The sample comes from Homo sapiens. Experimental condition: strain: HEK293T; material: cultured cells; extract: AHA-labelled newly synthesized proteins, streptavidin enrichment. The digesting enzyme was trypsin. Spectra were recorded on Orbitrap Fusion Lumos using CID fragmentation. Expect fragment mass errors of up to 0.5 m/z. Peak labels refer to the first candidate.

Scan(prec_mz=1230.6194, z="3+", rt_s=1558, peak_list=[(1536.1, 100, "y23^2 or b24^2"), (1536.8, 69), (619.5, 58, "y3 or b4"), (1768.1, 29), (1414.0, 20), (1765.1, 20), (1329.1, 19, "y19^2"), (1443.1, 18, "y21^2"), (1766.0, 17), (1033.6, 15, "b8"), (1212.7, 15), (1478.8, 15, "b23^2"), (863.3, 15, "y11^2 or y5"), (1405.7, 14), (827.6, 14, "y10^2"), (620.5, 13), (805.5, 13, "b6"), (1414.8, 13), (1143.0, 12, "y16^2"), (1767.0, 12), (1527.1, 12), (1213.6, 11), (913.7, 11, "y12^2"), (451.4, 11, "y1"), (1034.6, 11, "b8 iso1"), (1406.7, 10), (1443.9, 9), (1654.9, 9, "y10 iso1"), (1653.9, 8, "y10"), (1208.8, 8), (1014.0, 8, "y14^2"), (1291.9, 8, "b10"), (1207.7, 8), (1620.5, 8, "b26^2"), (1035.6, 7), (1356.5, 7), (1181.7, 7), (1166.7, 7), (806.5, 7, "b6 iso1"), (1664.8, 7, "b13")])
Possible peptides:
#1 (tmtpro)-GGTVADLDEQ(deam)DEETVTAGGK(tmtpro)EDEDPAK(tmtpro) [weak, 50%]
#2 other [weak, 50%]
Observed mass: 3688.836 Da